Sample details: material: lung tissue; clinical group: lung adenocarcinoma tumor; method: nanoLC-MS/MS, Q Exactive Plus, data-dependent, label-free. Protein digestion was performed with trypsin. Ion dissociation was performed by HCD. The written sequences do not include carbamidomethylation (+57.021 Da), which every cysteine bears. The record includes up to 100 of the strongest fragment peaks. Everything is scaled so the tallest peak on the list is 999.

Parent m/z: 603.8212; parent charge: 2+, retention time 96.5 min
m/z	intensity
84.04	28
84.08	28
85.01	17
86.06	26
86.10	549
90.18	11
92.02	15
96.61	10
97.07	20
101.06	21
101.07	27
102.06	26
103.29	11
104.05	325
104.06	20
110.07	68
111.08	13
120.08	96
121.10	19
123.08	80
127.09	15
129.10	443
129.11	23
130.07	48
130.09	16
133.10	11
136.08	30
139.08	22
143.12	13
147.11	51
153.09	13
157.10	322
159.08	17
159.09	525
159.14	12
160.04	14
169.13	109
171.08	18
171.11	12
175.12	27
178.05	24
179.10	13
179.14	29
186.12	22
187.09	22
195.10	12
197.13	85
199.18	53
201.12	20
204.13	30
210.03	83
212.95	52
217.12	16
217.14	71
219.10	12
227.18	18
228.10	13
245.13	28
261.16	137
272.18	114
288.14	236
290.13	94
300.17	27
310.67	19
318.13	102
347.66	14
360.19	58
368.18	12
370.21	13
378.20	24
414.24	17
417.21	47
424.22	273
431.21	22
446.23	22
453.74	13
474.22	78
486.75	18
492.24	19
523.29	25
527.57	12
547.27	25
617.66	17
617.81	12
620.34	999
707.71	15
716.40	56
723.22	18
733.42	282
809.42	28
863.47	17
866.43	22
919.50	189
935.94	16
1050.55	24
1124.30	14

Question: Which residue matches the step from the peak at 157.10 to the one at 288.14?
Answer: The distance between the peaks is 131.04, which fits the residue mass of methionine (M), 131.04.

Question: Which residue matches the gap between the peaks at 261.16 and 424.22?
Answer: The observed gap, 163.06, agrees with the residue mass of tyrosine (Y), 163.06.

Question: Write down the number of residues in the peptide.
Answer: Residues: 10.

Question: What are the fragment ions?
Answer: y1 = 147.11 | y2 = 204.13 | y3 = 261.16 | y4 = 424.22 | y5 = 523.29 | y6 = 620.34 | y6++ = 310.67 | y7 = 733.42 | y8 = 919.50 | y9 = 1050.55 | b1 = 157.10 | b2 = 288.14 | b3 = 474.22 | y1-NH3 = 130.09 | y2-H2O = 186.12 | a1 = 129.10 | a3 = 446.23 | internal PV-CO = 169.13 | internal PV = 197.13 | internal WI-CO = 272.18 | internal MW-CO = 290.13 | internal WI = 300.17 | internal MW = 318.13 | internal PVY = 360.19 | internal PVYG = 417.21 | internal MWI = 431.21 | K-NH3 immonium = 84.08 | L/I immonium = 86.10 | M immonium = 104.05 | Y immonium = 136.08 | W immonium = 159.09

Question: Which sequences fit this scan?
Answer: (carb)-LMWIPVYGGK
Confidence: 0.99

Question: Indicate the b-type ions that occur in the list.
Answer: b1, b2 and b3.

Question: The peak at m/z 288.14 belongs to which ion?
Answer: That peak, m/z 288.14, is b2: the first 2 residues (LM), charge 1+.

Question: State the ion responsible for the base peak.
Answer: m/z 620.34 corresponds to y6, i.e. the last 6 residues (PVYGGK), charge 1+.

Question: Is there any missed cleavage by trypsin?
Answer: Zero.